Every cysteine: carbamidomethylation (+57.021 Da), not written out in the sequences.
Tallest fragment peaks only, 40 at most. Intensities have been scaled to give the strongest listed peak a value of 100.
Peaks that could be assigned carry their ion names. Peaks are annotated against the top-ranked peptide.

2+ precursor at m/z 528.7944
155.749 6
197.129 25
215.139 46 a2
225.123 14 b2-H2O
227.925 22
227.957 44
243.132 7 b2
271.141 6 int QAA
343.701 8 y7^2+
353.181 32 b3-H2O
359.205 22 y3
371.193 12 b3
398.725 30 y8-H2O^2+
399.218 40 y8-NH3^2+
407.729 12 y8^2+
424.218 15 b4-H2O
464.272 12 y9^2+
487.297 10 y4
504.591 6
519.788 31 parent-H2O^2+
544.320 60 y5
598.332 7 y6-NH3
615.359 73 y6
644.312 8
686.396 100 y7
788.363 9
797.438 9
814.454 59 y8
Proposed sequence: ELQAAGKSPR, 99%
Modifications: none; Formula: C44H77N15O15; Theoretical neutral mass: 1055.5724 Da; Mass error: +1.8 ppm; Share of listed intensity explained: 82%; Cleavages seen: 7 of 9; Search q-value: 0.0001; Observed mass: 1055.574 Da

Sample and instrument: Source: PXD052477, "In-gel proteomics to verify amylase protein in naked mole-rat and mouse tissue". Organisms in this study: Mus musculus and Heterocephalus glaber. Sample details: extract: in-gel tryptic digest. The digest was prepared with trypsin. The instrument was Orbitrap Exploris 480, and the fragmentation method was HCD.